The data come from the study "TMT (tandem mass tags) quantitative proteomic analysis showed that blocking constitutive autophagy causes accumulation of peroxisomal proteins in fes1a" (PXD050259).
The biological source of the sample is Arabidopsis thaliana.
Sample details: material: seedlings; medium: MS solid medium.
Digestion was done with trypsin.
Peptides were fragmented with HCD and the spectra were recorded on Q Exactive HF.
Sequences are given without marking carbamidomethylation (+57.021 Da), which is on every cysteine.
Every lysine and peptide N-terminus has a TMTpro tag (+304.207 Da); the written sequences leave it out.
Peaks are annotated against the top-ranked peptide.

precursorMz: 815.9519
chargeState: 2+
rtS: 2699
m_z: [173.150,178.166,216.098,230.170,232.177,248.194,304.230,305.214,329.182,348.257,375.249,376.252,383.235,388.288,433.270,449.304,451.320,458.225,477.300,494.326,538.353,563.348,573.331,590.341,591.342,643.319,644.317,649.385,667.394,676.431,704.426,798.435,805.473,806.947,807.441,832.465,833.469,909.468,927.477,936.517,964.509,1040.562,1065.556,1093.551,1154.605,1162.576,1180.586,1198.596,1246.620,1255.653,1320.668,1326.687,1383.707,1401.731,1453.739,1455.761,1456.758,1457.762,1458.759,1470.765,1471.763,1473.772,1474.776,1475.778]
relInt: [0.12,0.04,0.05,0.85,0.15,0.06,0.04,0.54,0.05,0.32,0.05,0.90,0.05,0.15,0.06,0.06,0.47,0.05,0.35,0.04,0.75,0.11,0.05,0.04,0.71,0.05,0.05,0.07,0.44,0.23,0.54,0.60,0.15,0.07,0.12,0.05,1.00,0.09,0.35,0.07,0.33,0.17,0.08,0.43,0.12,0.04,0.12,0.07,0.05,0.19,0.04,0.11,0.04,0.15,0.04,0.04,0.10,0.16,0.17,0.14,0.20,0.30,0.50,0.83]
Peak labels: 451.320 (y1 +K), 538.353 (y2 +S), 667.394 (y3 +E), 798.435 (y4 +M), 927.477 (y5 +E), 1040.562 (y6 +L), 1154.605 (y7 +N), 1255.653 (y8 +T), 376.252 (b1 +A), 477.300 (b2 +T), 591.342 (b3 +N), 704.426 (b4 +L), 833.469 (b5 +E), 964.509 (b6 +M), 1093.551 (b7 +E), 1180.586 (b8 +S), 649.385 (y3-H2O), 909.468 (y5-H2O), 573.331 (b3-H2O), 1162.576 (b8-H2O), 348.257 (a1), 449.304 (a2), 563.348 (a3), 676.431 (a4), 805.473 (a5), 936.517 (a6), 1065.556 (a7), 806.947 (parent-H2O++), 807.441 (parent-NH3++), 216.098 (int. TN), 329.182 (int. TNL), 458.225 (int. TNLE), 305.214 (tag ion)
Peptide: ATNLEMESK
Estimated confidence: very strong
Chemical formula: C57[13C]14H121N13[15N]4O23S
Share of listed intensity explained: 67%
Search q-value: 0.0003
From protein: ATP synthase subunit beta, chloroplastic (atpB, P19366)
Neutral mass: 1629.889 Da
Order taken from the database: none